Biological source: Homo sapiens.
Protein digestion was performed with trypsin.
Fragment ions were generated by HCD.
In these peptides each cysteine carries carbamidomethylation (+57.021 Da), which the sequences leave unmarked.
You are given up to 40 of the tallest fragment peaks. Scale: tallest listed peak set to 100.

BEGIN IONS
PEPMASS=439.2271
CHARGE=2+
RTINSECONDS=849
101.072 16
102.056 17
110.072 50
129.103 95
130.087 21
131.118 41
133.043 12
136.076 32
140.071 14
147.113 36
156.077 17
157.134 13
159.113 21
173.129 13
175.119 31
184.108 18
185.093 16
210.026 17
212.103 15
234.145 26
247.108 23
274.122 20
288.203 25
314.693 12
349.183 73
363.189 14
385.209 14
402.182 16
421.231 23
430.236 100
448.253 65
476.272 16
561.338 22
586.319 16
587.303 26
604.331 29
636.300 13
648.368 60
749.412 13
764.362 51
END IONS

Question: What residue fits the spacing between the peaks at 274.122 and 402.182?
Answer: The separation is 128.060, consistent with glutamine (Q) at residue mass 128.059.

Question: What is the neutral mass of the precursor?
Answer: From (m/z − 1.00728) × 2 we get 876.440 Da.

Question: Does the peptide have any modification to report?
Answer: No.

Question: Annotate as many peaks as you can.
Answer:
y1 +K 147.11
y2 +S 234.15
y3 +E 363.19
y4 +I 476.27
y5 +Q 604.33
y6 +C 764.36
b2 +LC 274.12
b3 +Q 402.18
y1-H2O 129.10
y1-NH3 130.09
y5-H2O 586.32
y5-NH3 587.30
Q immonium 101.07
E immonium 102.06
C(cam) immonium 133.04

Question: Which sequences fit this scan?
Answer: LCQIESK
Assignment confidence: high

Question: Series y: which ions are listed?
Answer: y1, y2, y3, y4, y5 and y6.

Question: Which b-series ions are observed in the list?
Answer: b2 and b3.